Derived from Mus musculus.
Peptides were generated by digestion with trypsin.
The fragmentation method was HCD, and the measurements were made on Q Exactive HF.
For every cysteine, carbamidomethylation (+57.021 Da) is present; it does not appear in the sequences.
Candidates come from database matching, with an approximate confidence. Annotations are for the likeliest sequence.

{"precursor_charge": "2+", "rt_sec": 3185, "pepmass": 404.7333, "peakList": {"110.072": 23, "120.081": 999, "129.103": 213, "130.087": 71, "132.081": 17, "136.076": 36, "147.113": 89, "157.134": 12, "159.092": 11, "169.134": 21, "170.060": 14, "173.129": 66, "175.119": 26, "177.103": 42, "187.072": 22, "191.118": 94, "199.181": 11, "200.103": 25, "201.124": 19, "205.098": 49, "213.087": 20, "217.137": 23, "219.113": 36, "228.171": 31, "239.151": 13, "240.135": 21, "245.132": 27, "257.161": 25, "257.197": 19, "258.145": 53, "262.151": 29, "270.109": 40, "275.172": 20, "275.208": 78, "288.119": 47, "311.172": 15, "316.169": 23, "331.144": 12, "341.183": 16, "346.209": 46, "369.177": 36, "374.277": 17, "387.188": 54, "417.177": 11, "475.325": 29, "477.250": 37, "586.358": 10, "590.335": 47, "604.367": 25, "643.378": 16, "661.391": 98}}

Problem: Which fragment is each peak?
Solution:
| m/z | ion |
|---|---|
| 147.113 | y1 |
| 275.208 | y2 |
| 374.277 | y3 |
| 475.325 | y4 |
| 604.367 | y5 |
| 661.391 | y6 |
| 205.098 | b2 |
| 129.103 | y1-H2O |
| 130.087 | y1-NH3 |
| 257.197 | y2-H2O |
| 586.358 | y5-H2O |
| 643.378 | y6-H2O |
| 417.177 | b4-H2O |
| 177.103 | a2 |
| 173.129 | TV-CO internal |
| 187.072 | GE internal |
| 201.124 | TV internal |
| 228.171 | VK internal |
| 270.109 | GET-H2O internal |
| 288.119 | GET internal |
| 387.188 | GETV internal |
| 120.081 | imm F |

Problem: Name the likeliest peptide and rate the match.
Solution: FGETVKK, probability 0.99

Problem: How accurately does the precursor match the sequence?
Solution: Calc. m/z 404.7318, error +3.7 ppm.

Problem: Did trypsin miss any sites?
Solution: Yes: after K6 (1 in all).

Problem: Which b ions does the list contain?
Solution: b2.

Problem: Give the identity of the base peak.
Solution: The peak at m/z 120.081 belongs to imm F, i.e. the immonium ion of phenylalanine.